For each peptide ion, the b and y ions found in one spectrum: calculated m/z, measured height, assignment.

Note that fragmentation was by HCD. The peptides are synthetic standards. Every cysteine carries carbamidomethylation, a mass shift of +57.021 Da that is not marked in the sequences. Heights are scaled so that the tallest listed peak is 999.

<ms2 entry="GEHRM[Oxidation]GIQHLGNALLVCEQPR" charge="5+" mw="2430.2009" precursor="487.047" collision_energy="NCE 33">
<mz>136.589 175.119 187.071 272.172 324.130 345.155 394.690 400.230 411.537 449.551 463.219 473.230 480.231 510.925 529.273 531.749 543.292 588.291 600.314 616.801 673.823 689.304 709.341 765.883 788.372 797.372 822.425 901.456 925.431 1062.490</mz>
<relInt>17 135 22 322 9 108 16 239 44 383 23 436 13 17 431 112 11 132 15 89 549 838 999 443 167 20 108 27 33 15</relInt>
<label>"y2^2" "y1" "b2" "y2" "b3" "y5^2" "y6^2" "y3" "b11^3" "b12^3" "b8^2" "b13^3" "b4" "b14^3" "y4" "b9^2" "y9^2" "b10^2" "y10^2" "b11^2" "b12^2" "y5" "b13^2" "b14^2" "y6" "b7" "b15^2" "y7" "b8" "b9"</label>
</ms2>

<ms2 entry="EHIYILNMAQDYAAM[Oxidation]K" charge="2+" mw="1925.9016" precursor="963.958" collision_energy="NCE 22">
<mz>267.109 294.148 365.185 380.193 543.256 599.286 656.340 769.424 842.371 883.467 913.408 1014.508 1044.449 1085.545 1158.492 1271.576 1384.660 1547.723</mz>
<relInt>175 219 191 948 614 165 959 510 233 268 456 198 193 169 854 999 222 477</relInt>
<label>"b2" "y2" "y3" "b3" "b4" "y5" "b5" "b6" "y7" "b7" "y8" "b8" "y9" "b9" "y10" "y11" "y12" "y13"</label>
</ms2>

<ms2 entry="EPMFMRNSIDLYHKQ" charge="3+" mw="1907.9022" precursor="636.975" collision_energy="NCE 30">
<mz>147.076 227.103 275.171 288.150 344.692 402.206 412.230 458.748 575.294 637.336 688.378 702.856 776.390 803.405 841.911 881.924 916.489</mz>
<relInt>394 43 180 38 73 110 245 38 208 999 125 211 229 479 153 46 78</relInt>
<label>"y1" "b2" "y2" "y4^2" "y5^2" "y6^2" "y3" "y7^2" "y4" "y10^2" "y5" "y11^2" "y12^2" "y6" "y13^2" "b14^2" "y7"</label>
</ms2>